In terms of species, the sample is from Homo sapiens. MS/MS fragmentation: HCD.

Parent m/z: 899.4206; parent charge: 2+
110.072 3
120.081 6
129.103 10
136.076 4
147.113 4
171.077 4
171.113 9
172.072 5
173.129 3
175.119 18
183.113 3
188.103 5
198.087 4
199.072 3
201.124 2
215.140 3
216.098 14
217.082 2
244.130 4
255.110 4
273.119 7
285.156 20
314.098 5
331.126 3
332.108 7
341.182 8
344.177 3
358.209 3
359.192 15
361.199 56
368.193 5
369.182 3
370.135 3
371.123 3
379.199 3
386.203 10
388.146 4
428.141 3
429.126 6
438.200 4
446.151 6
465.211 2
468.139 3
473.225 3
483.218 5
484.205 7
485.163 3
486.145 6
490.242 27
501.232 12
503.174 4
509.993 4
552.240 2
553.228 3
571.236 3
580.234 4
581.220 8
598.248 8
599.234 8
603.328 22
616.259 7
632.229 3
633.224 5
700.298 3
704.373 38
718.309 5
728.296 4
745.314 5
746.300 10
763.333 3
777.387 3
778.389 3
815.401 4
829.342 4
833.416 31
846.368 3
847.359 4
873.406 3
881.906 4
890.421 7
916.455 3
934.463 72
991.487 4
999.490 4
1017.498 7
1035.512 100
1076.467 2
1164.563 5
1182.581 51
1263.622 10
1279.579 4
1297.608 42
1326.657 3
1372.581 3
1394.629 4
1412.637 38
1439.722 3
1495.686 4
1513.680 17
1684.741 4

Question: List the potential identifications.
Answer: LGNTDDFTTETLEWR
Certainty: confident

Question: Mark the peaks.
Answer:
ion	m/z
immonium F	120.081
b(2)+	171.113
internal GN	172.072
y(1)+	175.119
internal NT-CO	188.103
internal NT-H2O	198.087
internal TD-H2O	199.072
internal TL	215.140
internal NT	216.098
internal TD	217.082
internal GNT-H2O	255.110
internal GNT	273.119
b(3)+	285.156
internal TDD-H2O	314.098
internal NTD	331.126
internal TDD	332.108
a(4)+	358.209
y(2)+	361.199
b(4)-H2O+	368.193
b(4)-NH3+	369.182
b(4)+	386.203
internal GNTD	388.146
internal NTDD	446.151
internal ETLE	473.225
b(5)-H2O+	483.218
b(5)-NH3+	484.205
y(3)+	490.242
b(5)+	501.232
b(6)-H2O+	598.248
b(6)-NH3+	599.234
y(4)+	603.328
b(6)+	616.259
y(5)+	704.373
b(7)-H2O+	745.314
b(7)-NH3+	746.300
b(7)+	763.333
y(6)-H2O+	815.401
y(6)+	833.416
b(8)-H2O+	846.368
prec-H2O++	890.421
y(7)-H2O+	916.455
y(7)+	934.463
y(8)-H2O+	1017.498
y(8)+	1035.512
y(9)-H2O+	1164.563
y(9)+	1182.581
y(10)+	1297.608
y(11)-H2O+	1394.629
y(11)+	1412.637
y(12)+	1513.680
y(14)+	1684.741

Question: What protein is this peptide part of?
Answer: Thioredoxin domain-containing protein 9 (TXNDC9, O14530), residues 164 to 178.

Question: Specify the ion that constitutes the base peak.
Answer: m/z 1035.512 is y(8)+: the last 8 residues (TTETLEWR), charge 1+.

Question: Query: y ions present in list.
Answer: y1, y2, y3, y4, y5, y6, y7, y8, y9, y10, y11, y12 and y14.

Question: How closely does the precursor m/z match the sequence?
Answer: Error in ppm: +2.7 (calculated m/z 899.4181).